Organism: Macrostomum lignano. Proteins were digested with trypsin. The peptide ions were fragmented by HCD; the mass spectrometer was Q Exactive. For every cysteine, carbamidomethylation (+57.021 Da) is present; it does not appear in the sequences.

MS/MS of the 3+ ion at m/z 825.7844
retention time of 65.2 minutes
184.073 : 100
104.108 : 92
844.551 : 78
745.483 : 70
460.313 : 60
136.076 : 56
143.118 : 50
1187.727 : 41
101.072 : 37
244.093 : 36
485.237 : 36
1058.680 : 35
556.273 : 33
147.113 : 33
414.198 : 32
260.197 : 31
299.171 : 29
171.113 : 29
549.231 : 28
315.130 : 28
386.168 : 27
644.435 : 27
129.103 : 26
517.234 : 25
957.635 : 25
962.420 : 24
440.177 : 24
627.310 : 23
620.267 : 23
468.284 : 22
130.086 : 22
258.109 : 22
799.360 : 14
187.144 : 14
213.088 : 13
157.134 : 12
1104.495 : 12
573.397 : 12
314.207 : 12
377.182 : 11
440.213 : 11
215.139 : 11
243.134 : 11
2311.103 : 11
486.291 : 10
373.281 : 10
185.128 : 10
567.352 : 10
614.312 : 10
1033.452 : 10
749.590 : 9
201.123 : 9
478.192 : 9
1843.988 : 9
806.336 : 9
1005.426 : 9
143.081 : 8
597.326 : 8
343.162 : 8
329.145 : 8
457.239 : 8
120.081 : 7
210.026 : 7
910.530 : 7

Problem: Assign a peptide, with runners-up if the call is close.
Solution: AVQDAAAGDYAAAIETLVTAISLIK
Match probability: 99%

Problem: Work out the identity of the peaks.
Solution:
immonium Q: 101.072
y1-H2O: 129.103
y1-NH3: 130.086
immonium Y: 136.076
AA internal: 143.081
a2: 143.118
y1: 147.113
AI-CO internal: 157.134
b2: 171.113
AI internal: 185.128
y3++: 187.144
VT internal: 201.123
TL internal: 215.139
IE internal: 243.134
QD internal: 244.093
DAA internal: 258.109
y2: 260.197
b3: 299.171
y6-NH3++: 314.207
QDA internal: 315.130
DAAA internal: 329.145
VQD internal: 343.162
y3: 373.281
YAAA internal: 377.182
QDAA internal: 386.168
b4: 414.198
a5: 457.239
y4: 460.313
b5: 485.237
b6: 556.273
y5: 573.397
b7: 627.310
y6: 644.435
y7: 745.483
b9: 799.360
y8: 844.551
y9: 957.635
b10: 962.420
b11: 1033.452
y10: 1058.680
b12: 1104.495
y11: 1187.727

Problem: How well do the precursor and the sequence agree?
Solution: m/z calculated: 825.7829. Resulting error: +1.8 ppm.